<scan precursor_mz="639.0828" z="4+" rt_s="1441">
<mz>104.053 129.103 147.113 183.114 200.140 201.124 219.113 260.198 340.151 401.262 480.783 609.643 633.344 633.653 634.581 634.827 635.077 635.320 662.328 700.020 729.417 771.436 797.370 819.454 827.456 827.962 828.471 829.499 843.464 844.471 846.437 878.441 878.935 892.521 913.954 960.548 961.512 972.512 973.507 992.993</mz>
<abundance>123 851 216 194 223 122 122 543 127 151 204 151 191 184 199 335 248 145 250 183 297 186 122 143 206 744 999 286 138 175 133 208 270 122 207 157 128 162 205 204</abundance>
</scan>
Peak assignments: 878.441 y15++, 913.954 y16++ +A, 609.643 y16+++, 992.993 y18++ +SA, 662.328 y18+++, 700.020 y19+++ +L, 846.437 y15-CH4SO++, 340.151 b3-NH3, 200.140 a2, 634.581 p-H2O++++, 634.827 p-NH3++++, 104.053 Imm-M, 635.077 p-NH3++++ M+1, 878.935 y15++ M+1
Best hit: QVEVLSAAGLEHQHEGLASM[+15.9949]FKR
Chance of being right: 60%
Alternative assignments: -

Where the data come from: Species of origin: Acididesulfobacillus acetoxydans. The sample: strain: DSM 29876; material: cells; medium: anoxic basal medium with glycerol and yeast extract; time: mid-exponential phase; treatment: sulfate as electron acceptor (20 mM sulfate). Proteins were proteolysed with trypsin. Run on Orbitrap Exploris 480, fragmented with HCD.